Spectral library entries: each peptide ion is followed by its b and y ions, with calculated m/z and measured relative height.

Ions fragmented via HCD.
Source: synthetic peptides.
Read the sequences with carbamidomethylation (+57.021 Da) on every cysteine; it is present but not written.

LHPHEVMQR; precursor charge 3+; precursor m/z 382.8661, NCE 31
175.12 : 360 y1
243.13 : 90 b4²⁺
251.15 : 619 b2
303.18 : 200 y2
307.66 : 80 b5²⁺
400.20 : 809 y6²⁺
434.22 : 569 y3
448.72 : 340 y7²⁺
485.26 : 70 b4
517.25 : 30 y8²⁺
533.29 : 639 y4
614.30 : 60 b5
662.33 : 999 y5
799.39 : 320 y6
896.44 : 70 y7

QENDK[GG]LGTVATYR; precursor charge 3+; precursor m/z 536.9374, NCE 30
175.12 : 90 y1
255.64 : 10 y4²⁺
258.11 : 50 b2
305.17 : 30 y5²⁺
338.18 : 60 y2
372.15 : 10 b3
421.70 : 20 b6²⁺
439.23 : 310 y3
487.18 : 50 b4
500.74 : 20 b8²⁺
510.27 : 999 y4
561.82 : 20 y9²⁺
609.34 : 400 y5
619.33 : 20 y10²⁺
710.38 : 190 y6
729.32 : 30 b5
767.40 : 579 y7
842.40 : 20 b6
880.49 : 60 y8
899.42 : 10 b7

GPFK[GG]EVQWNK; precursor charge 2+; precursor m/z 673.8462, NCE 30
147.11 : 240 y1
155.08 : 400 b2
261.16 : 519 y2
302.15 : 150 b3
402.21 : 20 y6²⁺
447.24 : 509 y3
523.27 : 90 y7²⁺
544.29 : 320 b4
575.29 : 320 y4
596.81 : 120 y8²⁺
600.79 : 20 b9²⁺
645.34 : 569 y9²⁺
673.33 : 250 b5
674.36 : 999 y5
772.40 : 320 b6
803.40 : 599 y6
900.46 : 290 b7
1045.54 : 460 y7
1086.54 : 190 b8
1192.61 : 280 y8
1200.58 : 90 b9

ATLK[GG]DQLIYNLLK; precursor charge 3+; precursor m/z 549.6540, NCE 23
147.11 : 50 y1
173.09 : 190 b2
260.20 : 20 y2
322.17 : 10 b5²⁺
325.70 : 50 y5²⁺
373.28 : 20 y3
382.24 : 190 y6²⁺
386.20 : 90 b6²⁺
438.78 : 70 y7²⁺
442.75 : 260 b7²⁺
487.32 : 90 y4
499.29 : 140 b8²⁺
502.81 : 20 y8²⁺
528.31 : 50 b4
560.32 : 30 y9²⁺
637.84 : 20 b10²⁺
643.34 : 40 b5
650.39 : 999 y5
681.39 : 250 y10²⁺
694.38 : 30 b11²⁺
737.94 : 719 y11²⁺
763.47 : 699 y6
771.40 : 210 b6
788.46 : 80 y12²⁺
876.56 : 140 y7
884.48 : 350 b7
997.57 : 30 b8
1119.64 : 20 y9